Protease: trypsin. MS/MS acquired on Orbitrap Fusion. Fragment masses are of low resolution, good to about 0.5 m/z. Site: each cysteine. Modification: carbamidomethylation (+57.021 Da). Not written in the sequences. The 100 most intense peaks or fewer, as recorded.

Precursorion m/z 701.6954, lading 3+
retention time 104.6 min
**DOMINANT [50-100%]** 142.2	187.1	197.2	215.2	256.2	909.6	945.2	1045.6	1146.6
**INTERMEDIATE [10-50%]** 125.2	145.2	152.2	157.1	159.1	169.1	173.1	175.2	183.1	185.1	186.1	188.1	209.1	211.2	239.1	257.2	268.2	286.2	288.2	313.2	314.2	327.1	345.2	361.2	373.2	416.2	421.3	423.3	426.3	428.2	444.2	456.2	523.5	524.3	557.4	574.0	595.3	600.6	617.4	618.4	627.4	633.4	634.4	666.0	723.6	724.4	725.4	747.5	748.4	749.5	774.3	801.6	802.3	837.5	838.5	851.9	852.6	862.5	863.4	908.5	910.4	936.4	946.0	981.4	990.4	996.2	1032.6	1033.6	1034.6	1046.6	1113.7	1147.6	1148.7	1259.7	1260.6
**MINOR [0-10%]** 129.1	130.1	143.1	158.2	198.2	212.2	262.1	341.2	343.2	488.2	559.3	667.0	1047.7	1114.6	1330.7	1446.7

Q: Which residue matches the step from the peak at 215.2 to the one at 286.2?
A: A difference of 71.0 is observed; it matches alanine (A), residue mass 71.0.

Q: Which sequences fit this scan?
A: LTADTGVDALTHAIEAYVSR [near certain]

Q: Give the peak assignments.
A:
y1 +R 175.2
y2 +S 262.1
y3 +V 361.2
y4 +Y 524.3
y5 +A 595.3
y6 +E 724.4
y7 +I 837.5
y8 +A 908.5
y9 +H 1045.6
y9++ 523.5
y10 +T 1146.6
y10++ 574.0
y11 +L 1259.7
y12 +A 1330.7
y12++ 666.0
y13++ +D 723.6
y15++ +GV 801.6
y17++ +DT 909.6
y18++ +A 945.2
b2 +LT 215.2
b3 +A 286.2
b6 +DTG 559.3
y3-H2O 343.2
b2-H2O 197.2
b3-H2O 268.2
a2 187.1
a4 373.2
y6 iso1 725.4
y7 iso1 838.5
y9 iso1 1046.6
y10 iso1 1147.6
y11 iso1 1260.6